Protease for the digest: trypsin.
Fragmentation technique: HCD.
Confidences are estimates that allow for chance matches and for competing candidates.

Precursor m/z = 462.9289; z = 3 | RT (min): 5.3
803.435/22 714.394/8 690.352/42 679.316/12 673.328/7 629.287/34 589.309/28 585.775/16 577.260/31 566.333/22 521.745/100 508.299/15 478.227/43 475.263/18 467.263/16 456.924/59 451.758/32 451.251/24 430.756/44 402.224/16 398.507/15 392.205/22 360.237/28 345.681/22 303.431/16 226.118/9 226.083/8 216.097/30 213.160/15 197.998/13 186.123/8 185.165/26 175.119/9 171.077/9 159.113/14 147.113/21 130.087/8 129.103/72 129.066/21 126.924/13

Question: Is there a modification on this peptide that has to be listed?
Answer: Nope.

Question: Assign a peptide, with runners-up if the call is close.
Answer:
  ENKIVITNDKGR, 99%

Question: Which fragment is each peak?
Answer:
| m/z | ion |
|---|---|
| 175.12 | y1 |
| 216.10 | a2 |
| 226.08 | b2-H2O |
| 345.68 | y6++ |
| 360.24 | y3 |
| 402.22 | y7++ |
| 451.76 | y8++ |
| 456.92 | p-H2O+++ |
| 467.26 | b4-H2O |
| 475.26 | y4 |
| 508.30 | y9++ |
| 566.33 | b5-H2O |
| 589.31 | y5 |
| 673.33 | y6-NH3 |
| 690.35 | y6 |
| 803.44 | y7 |